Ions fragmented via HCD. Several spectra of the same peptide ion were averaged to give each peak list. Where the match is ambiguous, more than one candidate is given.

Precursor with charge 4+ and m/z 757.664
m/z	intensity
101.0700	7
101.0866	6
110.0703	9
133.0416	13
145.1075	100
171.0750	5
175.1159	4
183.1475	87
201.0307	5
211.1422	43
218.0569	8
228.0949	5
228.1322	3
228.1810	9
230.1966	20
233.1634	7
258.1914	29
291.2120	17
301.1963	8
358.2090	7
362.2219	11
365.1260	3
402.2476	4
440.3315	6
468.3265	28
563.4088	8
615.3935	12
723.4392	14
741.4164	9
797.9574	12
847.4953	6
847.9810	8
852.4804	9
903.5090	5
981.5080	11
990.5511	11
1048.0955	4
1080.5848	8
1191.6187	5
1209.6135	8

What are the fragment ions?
{"y1+": 291.2120, "y2+": 563.4088, "y3+": 723.4392, "y3++": 362.2219, "y4+": 852.4804, "y5+": 981.5080, "y6+": 1080.5848, "y7+": 1209.6135, "y8++": 741.4164, "y9++": 797.9574, "y10++": 847.4953, "y13++": 990.5511, "b1+": 258.1914, "b3+": 468.3265, "b4+": 615.3935, "y7-H2O+": 1191.6187, "a1+": 230.1966, "a3+": 440.3315, "internal-PLF": 358.2090, "internal-FGC(cam)": 365.1260, "Imm-Q": 101.0700, "Imm-C(cam)": 133.0416, "cleaved tag": 145.1075}

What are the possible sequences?
(itraq4)-LPLFGC(cam)TDSAQVLK(itraq4)EVEEC(cam)K(itraq4)K(itraq4)
Reliability: very strong
Competing matches: none

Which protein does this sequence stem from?
Ribulose bisphosphate carboxylase small subunit 2B, chloroplastic (RBCS-2B, P10797), residues 127 to 147; it is shared, with other genes numbering 3.

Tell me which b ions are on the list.
b1, b3 and b4.

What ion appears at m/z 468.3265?
The ion b3+ accounts for m/z 468.3265: the first 3 residues (LPL), charge 1+.